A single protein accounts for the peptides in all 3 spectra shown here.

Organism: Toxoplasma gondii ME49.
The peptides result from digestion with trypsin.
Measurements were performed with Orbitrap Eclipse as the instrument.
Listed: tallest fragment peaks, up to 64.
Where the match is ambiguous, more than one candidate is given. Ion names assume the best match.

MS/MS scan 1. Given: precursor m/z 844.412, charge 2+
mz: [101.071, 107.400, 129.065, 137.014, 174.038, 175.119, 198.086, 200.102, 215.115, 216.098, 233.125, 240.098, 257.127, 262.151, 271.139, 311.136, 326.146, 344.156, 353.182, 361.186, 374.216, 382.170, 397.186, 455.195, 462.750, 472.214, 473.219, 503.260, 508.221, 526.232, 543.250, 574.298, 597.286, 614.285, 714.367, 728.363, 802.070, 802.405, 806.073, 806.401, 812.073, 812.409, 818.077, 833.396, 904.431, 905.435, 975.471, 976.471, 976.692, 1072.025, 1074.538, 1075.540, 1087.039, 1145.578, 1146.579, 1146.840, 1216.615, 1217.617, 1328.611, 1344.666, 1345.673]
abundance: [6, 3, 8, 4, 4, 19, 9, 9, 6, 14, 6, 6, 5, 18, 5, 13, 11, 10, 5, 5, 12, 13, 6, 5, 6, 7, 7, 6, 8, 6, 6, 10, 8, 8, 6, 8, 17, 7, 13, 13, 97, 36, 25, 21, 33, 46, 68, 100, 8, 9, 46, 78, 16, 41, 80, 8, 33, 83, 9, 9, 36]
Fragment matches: 101.071 [a2], 129.065 [b2], 175.119 [y1], 198.086 [b3-H2O], 216.098 [b3], 271.139 [internal QAA], 326.146 [b4-H2O], 344.156 [b4], 374.216 [y3], 455.195 [b5-NH3], 472.214 [b5], 503.260 [y4], 526.232 [b6-NH3], 543.250 [b6], 574.298 [y5], 614.285 [b7], 728.363 [y14-NH3^2+], 833.396 [y7], 904.431 [y8], 975.471 [y9], 1074.538 [y10], 1145.578 [y11], 1216.615 [y12], 1344.666 [y13]
Best candidate: AGSQQAAVAAC[Carbamidomethyl]VAEAQR 99%

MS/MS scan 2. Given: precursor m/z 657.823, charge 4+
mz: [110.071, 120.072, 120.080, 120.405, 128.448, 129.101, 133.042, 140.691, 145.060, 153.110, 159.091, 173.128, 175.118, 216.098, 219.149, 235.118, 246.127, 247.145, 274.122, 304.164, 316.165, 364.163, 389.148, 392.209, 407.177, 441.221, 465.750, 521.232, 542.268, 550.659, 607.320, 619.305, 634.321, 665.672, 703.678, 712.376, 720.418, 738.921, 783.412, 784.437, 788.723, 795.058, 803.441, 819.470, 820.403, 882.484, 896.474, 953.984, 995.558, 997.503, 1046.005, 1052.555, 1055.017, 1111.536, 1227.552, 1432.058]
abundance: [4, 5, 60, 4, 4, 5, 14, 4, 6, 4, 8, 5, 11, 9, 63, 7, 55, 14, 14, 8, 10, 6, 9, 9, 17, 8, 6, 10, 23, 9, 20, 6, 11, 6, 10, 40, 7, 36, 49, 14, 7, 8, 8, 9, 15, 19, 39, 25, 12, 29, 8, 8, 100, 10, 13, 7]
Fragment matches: 110.071 [H immonium], 120.080 [F immonium], 133.042 [C(cam) immonium], 175.118 [y1], 219.149 [a2], 246.127 [internal C[Carbamidomethyl]L-CO], 247.145 [b2], 274.122 [internal C[Carbamidomethyl]L], 304.164 [y2], 389.148 [internal C[Carbamidomethyl]LD], 392.209 [y7^2+], 407.177 [b3], 441.221 [y3], 542.268 [y4], 703.678 [y19^3+], 712.376 [y6], 738.921 [y13^2+], 783.412 [y7], 803.441 [y14^2+], 882.484 [y8], 896.474 [y16^2+], 953.984 [y17^2+], 995.558 [y9], 997.503 [y18^2+], 1046.005 [y19-H2O^2+], 1055.017 [y19^2+]
Best candidate: FVC[Carbamidomethyl]LDSDGEEPREVIVAGITHER 99%

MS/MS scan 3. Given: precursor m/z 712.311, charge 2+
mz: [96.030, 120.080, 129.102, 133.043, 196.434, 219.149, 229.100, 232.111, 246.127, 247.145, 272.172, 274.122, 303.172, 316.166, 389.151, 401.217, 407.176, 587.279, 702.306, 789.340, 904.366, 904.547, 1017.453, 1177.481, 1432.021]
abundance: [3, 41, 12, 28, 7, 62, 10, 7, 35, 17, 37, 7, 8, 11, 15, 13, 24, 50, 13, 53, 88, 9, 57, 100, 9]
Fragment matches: 120.080 [F immonium], 133.043 [C(cam) immonium], 219.149 [a2], 246.127 [internal C[Carbamidomethyl]L-CO], 247.145 [b2], 272.172 [y2], 274.122 [internal C[Carbamidomethyl]L], 389.151 [internal C[Carbamidomethyl]LD], 401.217 [y3], 407.176 [b3], 587.279 [y5], 702.306 [y6], 789.340 [y7], 904.366 [y8], 1017.453 [y9], 1177.481 [y10]
Best candidate: FVC[Carbamidomethyl]LDSDGEEPR 99%

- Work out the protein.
  E1 ubiquitin-activating enzyme (TGME49_290290, S8G8F6).

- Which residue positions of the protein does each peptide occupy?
  FVCLDSDGEEPR (175-186), FVCLDSDGEEPREVIVAGITHER (175-197), AGSQQAAVAACVAEAQR (334-350).

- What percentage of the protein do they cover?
  Covered residues: 40/1092 (4%).